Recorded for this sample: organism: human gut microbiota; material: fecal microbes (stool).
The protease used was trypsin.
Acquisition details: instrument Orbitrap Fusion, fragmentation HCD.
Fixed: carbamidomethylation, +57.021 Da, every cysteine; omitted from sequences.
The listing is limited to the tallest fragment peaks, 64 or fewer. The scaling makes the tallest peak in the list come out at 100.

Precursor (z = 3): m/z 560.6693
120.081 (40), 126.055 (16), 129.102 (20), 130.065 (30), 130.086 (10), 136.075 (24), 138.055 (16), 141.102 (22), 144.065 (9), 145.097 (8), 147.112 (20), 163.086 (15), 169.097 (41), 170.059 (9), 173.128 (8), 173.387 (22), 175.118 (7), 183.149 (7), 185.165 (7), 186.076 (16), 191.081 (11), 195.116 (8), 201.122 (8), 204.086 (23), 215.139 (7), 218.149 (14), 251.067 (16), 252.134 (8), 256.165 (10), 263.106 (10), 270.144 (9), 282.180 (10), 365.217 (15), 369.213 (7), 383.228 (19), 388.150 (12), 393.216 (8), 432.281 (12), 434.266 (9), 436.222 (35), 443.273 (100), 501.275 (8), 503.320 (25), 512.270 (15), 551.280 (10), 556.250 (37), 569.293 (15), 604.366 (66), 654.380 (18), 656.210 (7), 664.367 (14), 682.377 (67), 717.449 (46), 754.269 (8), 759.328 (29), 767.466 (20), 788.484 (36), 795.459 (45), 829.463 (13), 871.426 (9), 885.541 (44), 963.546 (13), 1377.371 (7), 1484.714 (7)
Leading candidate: IPATLEGLPAITATLAK 99%
Molecular formula: C77H134N18O23
Precursor error: -0.5 ppm
Backbone bonds with an ion: 11 of 16
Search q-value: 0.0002
Peaks accounted for:
y1: 147.11
y2: 218.15
y4: 432.28
y5: 503.32
y6: 604.37
y7: 717.45
y8: 788.48
y9: 885.54
y9^2: 443.27
b3: 282.18
b4: 383.23
b7: 682.38
b8: 795.46
b10: 963.55
y1-H2O: 129.10
y1-NH3: 130.09
y2-NH3: 201.12
y9-H2O^2: 434.27
b4-H2O: 365.22
b7-H2O: 664.37
a2: 183.15
a7: 654.38
a8: 767.47
int. PA-CO: 141.10
int. PA: 169.10
int. TL: 215.14
int. PAT-H2O: 252.13
int. PAT: 270.14
int. PATLE: 512.27
int. PATLEG: 569.29